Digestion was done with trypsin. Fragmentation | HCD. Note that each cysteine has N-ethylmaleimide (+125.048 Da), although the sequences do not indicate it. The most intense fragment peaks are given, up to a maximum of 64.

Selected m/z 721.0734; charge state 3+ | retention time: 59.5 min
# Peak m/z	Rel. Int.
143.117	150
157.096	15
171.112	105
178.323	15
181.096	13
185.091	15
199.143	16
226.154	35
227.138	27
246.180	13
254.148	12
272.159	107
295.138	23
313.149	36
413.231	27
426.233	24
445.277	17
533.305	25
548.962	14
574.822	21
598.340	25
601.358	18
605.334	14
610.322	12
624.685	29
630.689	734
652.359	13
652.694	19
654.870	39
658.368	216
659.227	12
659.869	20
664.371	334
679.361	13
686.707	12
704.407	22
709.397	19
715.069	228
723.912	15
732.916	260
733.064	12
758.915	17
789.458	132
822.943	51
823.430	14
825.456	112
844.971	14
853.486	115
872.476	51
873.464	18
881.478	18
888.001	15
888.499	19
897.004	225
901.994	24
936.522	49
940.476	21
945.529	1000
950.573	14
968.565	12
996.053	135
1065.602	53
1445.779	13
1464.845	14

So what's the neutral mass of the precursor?
(m/z − 1.00728) × 3 = 2160.198 Da.

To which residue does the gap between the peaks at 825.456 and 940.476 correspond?
gap=115.020; residue=aspartate (D); residue mass=115.027

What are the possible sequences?
GLTPSQIGVVLRDSHGVAQVK 0.99

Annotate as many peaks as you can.
- y2, 246.180
- y4, 445.277
- y6, 601.358
- y8, 825.456
- y8^2, 413.231
- y9, 940.476
- y11^2, 605.334
- y12^2, 654.870
- y13^2, 704.407
- y14^2, 732.916
- y15^2, 789.458
- y17^2, 897.004
- y18^2, 945.529
- y18^3, 630.689
- y19^2, 996.053
- y19^3, 664.371
- b2, 171.112
- b3, 272.159
- b9, 853.486
- y14-18^2, 723.912
- y16-17^2, 844.971
- y17-18^2, 888.001
- y17-17^2, 888.499
- y18-18^2, 936.522
- b3-18, 254.148
- b13-18^2, 659.869
- a2, 143.117
- precursor-18^3, 715.069
- int GV, 157.096
- int PS, 185.091
- int VV, 199.143
- int PSQ-18, 295.138
- int PSQ, 313.149
- int PSQI, 426.233